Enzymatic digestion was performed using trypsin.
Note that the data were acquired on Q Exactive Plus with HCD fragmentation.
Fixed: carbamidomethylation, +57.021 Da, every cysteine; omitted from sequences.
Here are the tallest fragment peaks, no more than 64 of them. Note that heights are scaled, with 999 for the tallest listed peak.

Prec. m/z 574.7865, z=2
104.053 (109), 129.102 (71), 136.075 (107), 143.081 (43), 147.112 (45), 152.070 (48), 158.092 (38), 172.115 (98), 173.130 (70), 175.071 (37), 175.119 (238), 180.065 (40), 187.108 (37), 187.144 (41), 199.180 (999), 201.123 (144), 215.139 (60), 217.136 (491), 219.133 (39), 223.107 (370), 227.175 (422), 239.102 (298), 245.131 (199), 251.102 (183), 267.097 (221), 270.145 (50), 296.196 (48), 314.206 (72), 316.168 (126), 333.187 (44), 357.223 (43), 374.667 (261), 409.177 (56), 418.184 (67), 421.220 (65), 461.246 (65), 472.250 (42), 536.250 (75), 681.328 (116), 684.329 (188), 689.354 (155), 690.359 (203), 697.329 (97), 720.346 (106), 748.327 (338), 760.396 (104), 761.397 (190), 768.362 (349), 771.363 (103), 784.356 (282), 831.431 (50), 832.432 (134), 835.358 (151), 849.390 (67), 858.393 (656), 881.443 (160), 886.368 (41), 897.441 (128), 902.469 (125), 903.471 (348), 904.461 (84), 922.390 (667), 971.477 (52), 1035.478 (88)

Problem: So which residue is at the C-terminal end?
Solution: Arginine, symbol R.

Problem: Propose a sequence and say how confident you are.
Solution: ILSSPDDVM(ox)R, probability 0.99

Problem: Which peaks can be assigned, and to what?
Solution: y1+ at 175.119 | y3+ at 421.220 | y4+ at 536.250 | y6+ at 748.327 | y6++ at 374.667 | y7+ at 835.358 | y7++ at 418.184 | y8+ at 922.390 | y9+ at 1035.478 | b2+ at 227.175 | b3+ at 314.206 | y1-NH3+ at 158.092 | y3-CH4SO+ at 357.223 | y4-CH4SO+ at 472.250 | y6-CH4SO+ at 684.329 | y7-CH4SO+ at 771.363 | y7-H2O++ at 409.177 | y8-CH4SO+ at 858.393 | y9-CH4SO+ at 971.477 | b3-H2O+ at 296.196 | a2+ at 199.180 | imm(M) at 104.053

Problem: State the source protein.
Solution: Coatomer subunit beta (AXG93_369s1130, A0A176VSJ2), residues 630 to 639.

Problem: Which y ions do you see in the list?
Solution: y1, y3, y4, y6, y7, y8 and y9.

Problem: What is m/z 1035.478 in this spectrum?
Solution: Peak m/z 1035.478 -> y9+: the last 9 residues (LSSPDDVMR), charge 1+.